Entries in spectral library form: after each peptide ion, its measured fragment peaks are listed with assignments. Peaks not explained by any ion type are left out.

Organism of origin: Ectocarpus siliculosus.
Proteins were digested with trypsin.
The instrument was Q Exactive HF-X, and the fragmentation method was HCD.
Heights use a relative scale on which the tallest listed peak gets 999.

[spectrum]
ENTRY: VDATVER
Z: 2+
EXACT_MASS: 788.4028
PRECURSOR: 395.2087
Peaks
* 72.082 / 999 <Imm-V>
* 155.082 / 43 <internal-AT-H2O>
* 173.092 / 39 <internal-AT>
* 175.119 / 253 <y1>
* 187.108 / 304 <a2>
* 215.103 / 357 <b2>
* 286.141 / 34 <b3>
* 287.135 / 49 <y2-NH3>
* 304.161 / 49 <y2>
* 369.176 / 44 <b4-H2O>
* 403.230 / 124 <y3>
* 504.278 / 176 <y4>
* 557.306 / 37 <y5-H2O>
* 575.314 / 486 <y5>
* 672.328 / 30 <y6-H2O>
* 690.341 / 277 <y6>
Certainty: high